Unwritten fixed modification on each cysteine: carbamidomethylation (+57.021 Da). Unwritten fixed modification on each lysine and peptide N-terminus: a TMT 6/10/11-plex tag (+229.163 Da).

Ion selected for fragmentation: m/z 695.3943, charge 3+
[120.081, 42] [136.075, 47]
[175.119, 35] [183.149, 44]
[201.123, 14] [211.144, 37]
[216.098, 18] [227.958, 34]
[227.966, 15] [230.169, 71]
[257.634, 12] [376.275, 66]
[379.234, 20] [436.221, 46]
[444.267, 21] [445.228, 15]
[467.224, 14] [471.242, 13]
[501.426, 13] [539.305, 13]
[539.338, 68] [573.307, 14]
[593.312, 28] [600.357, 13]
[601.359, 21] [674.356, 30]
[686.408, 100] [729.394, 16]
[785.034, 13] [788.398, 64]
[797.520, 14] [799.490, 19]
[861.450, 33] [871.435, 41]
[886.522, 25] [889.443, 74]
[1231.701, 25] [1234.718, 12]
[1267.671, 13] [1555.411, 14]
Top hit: VDETNTPLVSIFYK
Conf.: confident
Chemical formula: C91[13C]8H156N18[15N]2O28
Calculated mass: 2083.1607 Da
Precursor mass error: +0.2 ppm
Matched intensity: 69%
Cleavages seen: 10 of 13
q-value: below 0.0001
Protein match: acid phosphatase (Acph-1, Q8I0P9)
Order not fixed by the main ion series: V1-D2, P7-V9
Ions assigned: 120.081 = imm F | 136.075 = imm Y | 183.149 = int(PL-CO) | 201.123 = int(SI) | 211.144 = int(PL) | 216.098 = int(TN) | 230.169 = whole tag | 376.275 = y1 | 444.267 = b2 | 539.338 = y2 | 573.307 = b3 | 674.356 = b4 | 686.408 = y3 | 788.398 = b5 | 799.490 = y4 | 861.450 = a6 | 871.435 = b6-H2O | 886.522 = y5 | 889.443 = b6 | 1267.671 = b10-H2O

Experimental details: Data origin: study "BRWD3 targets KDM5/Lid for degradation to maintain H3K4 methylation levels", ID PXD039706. Organism(s): Drosophila melanogaster. Recorded for this sample: material: embryos; time: 18-24 h after egg laying; extract: anti-HA immunoprecipitation; mixed conditions: BRWD3-HA IP and Oregon-R control IP, 3 replicates each. Protein cleavage by trypsin. The instrument was Orbitrap Fusion, and the fragmentation method was HCD.